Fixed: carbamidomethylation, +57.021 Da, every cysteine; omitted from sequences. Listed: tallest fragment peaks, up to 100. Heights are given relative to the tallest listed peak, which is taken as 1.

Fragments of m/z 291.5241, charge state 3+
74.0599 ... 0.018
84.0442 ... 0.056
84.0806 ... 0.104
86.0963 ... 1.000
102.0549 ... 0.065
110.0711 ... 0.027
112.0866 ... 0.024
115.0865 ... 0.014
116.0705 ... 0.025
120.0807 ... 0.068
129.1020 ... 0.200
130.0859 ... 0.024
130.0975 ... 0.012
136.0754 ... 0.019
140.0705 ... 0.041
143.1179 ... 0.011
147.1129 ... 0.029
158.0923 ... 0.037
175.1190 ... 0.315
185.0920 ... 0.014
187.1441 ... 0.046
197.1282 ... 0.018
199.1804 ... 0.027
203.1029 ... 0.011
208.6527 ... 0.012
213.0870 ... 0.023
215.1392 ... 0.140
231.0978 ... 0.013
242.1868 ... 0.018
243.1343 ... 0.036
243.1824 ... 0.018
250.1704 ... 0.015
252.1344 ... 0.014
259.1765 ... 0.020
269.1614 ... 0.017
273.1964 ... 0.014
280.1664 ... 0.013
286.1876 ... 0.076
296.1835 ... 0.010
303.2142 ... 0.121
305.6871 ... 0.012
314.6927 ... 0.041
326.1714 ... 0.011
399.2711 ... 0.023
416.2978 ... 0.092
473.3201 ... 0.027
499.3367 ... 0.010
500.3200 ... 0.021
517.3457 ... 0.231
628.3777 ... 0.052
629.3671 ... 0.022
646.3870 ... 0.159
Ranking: {"LLETLKR": "very high, 99%"}
Molecular formula: C39H73N11O11
Calculated mass: 871.5491 Da
Explained intensity: 82%
Cleavages seen: 5 of 6
From protein: SWI2/SNF2 ISWI-like (AT hook) (TGME49_273870, S8F5C2)
Location: 841-847
Organism: Toxoplasma gondii
Labelled peaks:
mz,ion
175.1190,y1
303.2142,y2
416.2978,y3
208.6527,y3(2+)
517.3457,y4
259.1765,y4(2+)
646.3870,y5
158.0923,y1-NH3
286.1876,y2-NH3
399.2711,y3-NH3
499.3367,y4-H2O
500.3200,y4-NH3
250.1704,y4-H2O(2+)
628.3777,y5-H2O
629.3671,y5-NH3
314.6927,y5-H2O(2+)
199.1804,a2
187.1441,int(TL-CO)
197.1282,int(TL-H2O)
203.1029,int(ET-CO)
213.0870,int(ET-H2O)
215.1392,int(TL)
231.0978,int(ET)
242.1868,int(LK)
243.1343,int(LE)
74.0599,immonium T
84.0442,immonium E-H2O
84.0806,immonium K-NH3
86.0963,immonium L/I
102.0549,immonium E
112.0866,immonium R-NH3

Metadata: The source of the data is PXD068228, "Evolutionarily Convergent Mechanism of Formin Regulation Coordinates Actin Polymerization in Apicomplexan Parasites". The sample comes from Toxoplasma gondii ME49. The study asks how formin 1 (FRM1) in Toxoplasma gondii is positioned at the parasite apex and regulated during the switch from intracellular replication to motility. Proteins bound to beads, likely co-purifying with FRM1, were identified by mass spectrometry; this revealed a complex with a protein methyltransferase. Experimental condition: strain: ME49; extract: in-gel tryptic digest. enzyme=trypsin. These spectra were measured on Orbitrap Eclipse.